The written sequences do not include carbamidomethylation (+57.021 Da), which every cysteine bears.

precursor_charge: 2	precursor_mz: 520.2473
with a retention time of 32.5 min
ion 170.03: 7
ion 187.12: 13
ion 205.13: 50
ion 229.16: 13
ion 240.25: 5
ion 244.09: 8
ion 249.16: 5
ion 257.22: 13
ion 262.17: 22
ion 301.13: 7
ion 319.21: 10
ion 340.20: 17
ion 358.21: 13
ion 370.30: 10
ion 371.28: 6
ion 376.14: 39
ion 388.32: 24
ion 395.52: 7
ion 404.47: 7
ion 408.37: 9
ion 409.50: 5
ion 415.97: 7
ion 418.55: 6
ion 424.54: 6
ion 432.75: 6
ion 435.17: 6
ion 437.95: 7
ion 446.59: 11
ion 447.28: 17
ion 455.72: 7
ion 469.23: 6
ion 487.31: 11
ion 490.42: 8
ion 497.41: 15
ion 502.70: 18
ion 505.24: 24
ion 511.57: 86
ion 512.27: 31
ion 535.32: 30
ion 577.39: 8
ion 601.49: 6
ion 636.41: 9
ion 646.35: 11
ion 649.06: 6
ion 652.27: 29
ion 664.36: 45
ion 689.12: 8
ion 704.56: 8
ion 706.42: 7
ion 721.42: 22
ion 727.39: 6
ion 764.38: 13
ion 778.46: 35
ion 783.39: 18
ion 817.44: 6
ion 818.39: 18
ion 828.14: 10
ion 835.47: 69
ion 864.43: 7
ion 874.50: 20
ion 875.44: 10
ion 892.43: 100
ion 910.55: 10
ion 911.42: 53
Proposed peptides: {"KKMFEGGGGE": "99%"}
Modified residues: none
Calculated mass: 1038.4804 Da
Error: -0.4 ppm
Share of listed intensity explained: 71%
Protein's organism: Pogona vitticeps
Observed mass: 1038.480 Da
Stretches of unproven order: none
Annotation:
* 205.13 = y2
* 262.17 = y3
* 319.21 = y4
* 376.14 = y5
* 505.24 = y6
* 652.27 = y7
* 783.39 = y8
* 911.42 = y9
* 257.22 = b2
* 388.32 = b3
* 535.32 = b4
* 664.36 = b5
* 721.42 = b6
* 778.46 = b7
* 835.47 = b8
* 892.43 = b9
* 187.12 = y2-H2O
* 244.09 = y3-H2O
* 301.13 = y4-H2O
* 358.21 = y5-H2O
* 240.25 = b2-NH3
* 370.30 = b3-H2O
* 646.35 = b5-H2O
* 817.44 = b8-H2O
* 818.39 = b8-NH3
* 874.50 = b9-H2O
* 229.16 = a2
* 636.41 = a5
* 511.57 = precursor-H2O²⁺

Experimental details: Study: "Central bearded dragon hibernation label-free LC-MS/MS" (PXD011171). This sample is of Pogona vitticeps origin. Digestion protease: trypsin. These spectra were measured on Orbitrap Fusion Lumos. Fragment tolerance: 0.5 m/z.